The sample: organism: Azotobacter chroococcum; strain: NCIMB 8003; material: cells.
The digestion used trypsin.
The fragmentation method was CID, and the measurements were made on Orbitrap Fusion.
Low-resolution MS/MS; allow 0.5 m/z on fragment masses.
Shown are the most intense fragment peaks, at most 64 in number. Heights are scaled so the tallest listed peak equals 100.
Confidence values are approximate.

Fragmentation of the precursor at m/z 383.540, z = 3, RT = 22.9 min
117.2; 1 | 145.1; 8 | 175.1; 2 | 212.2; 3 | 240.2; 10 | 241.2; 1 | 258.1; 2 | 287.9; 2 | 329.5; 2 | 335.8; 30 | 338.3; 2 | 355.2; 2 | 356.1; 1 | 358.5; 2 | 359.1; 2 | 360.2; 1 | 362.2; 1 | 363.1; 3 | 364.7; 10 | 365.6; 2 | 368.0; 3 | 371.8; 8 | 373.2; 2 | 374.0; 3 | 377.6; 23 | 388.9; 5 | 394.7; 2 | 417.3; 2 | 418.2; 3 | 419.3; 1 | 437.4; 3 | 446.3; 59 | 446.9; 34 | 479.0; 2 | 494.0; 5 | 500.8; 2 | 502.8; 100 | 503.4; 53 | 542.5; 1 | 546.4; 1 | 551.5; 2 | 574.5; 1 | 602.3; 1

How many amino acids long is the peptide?
11 residues.

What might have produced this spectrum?
GSLDTTGVKDR, probability 99%

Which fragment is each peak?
{"y3+": 418.2, "y7++": 388.9, "y8++": 446.3, "y9++": 502.8, "y9+++": 335.8, "y10+++": 364.7, "b2+": 145.1, "b4+": 373.2, "y8-H2O++": 437.4, "b3-H2O+": 240.2, "prec-H2O+++": 377.6}

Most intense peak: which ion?
m/z 502.8 is assigned as y9++, that is, the last 9 residues (LDTTGVKDR), charge 2+.

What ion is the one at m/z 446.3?
The peak at m/z 446.3 is y8++: the last 8 residues (DTTGVKDR), charge 2+.

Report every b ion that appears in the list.
b2 and b4.

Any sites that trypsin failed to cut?
Missed cleavages: 1; C-terminal to K9.